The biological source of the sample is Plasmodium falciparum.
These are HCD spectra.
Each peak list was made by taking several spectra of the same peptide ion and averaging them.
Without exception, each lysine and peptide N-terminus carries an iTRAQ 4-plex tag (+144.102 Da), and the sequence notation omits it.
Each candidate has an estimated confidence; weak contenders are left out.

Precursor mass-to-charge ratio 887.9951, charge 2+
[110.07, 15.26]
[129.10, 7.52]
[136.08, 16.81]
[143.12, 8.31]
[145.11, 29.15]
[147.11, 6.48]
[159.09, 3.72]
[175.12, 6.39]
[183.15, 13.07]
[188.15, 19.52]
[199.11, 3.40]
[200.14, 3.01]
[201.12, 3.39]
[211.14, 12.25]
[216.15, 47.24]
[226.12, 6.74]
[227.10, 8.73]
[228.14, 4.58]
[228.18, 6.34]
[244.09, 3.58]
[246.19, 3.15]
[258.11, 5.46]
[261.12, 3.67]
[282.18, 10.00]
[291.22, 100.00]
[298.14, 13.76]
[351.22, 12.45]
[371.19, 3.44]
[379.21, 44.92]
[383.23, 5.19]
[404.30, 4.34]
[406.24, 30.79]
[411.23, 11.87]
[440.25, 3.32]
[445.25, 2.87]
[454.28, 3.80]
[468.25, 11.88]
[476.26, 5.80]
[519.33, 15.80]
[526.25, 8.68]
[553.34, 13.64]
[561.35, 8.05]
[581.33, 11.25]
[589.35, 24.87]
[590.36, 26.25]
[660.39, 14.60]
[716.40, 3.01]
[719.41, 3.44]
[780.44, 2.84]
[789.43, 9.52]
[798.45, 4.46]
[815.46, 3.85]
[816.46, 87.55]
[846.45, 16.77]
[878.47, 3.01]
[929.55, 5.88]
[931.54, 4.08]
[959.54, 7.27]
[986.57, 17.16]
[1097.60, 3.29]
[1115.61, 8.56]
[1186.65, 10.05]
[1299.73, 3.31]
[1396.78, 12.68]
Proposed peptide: AYPLAEGLPEAIDK
Confidence: 0.99
Other candidates: none close
Modifications: only the fixed ones; Chemical formula: C76[13C]6H131N17[15N]2O24; Monoisotopic mass: 1773.9756 Da; Share of listed intensity explained: 85%; Bonds covered: 13 of 13; Order not fixed by the main ion series: none
Fragment ions: {"y1+": 291.22, "y2+": 406.24, "y3+": 519.33, "y4+": 590.36, "y5+": 719.41, "y6+": 816.46, "y7+": 929.55, "y8+": 986.57, "y9+": 1115.61, "y10+": 1186.65, "y11+": 1299.73, "y12+": 1396.78, "b1+": 216.15, "b2+": 379.21, "b3+": 476.26, "b4+": 589.35, "b5+": 660.39, "b6+": 789.43, "b7+": 846.45, "b8+": 959.54, "y6-H2O+": 798.45, "y9-H2O+": 1097.60, "a1+": 188.15, "a2+": 351.22, "a4+": 561.35, "a8+": 931.54, "internal PL-CO": 183.15, "internal PE-CO": 199.11, "internal PL": 211.14, "internal PE": 227.10, "internal AEG": 258.11, "internal YP": 261.12, "internal PLA": 282.18, "internal PEA": 298.14, "internal LAEG": 371.19, "internal PLAE": 411.23, "internal YPLA": 445.25, "internal PLAEG": 468.25, "internal PEAID": 526.25, "internal PLAEGL": 581.33, "immonium Y": 136.08, "tag ion": 145.11}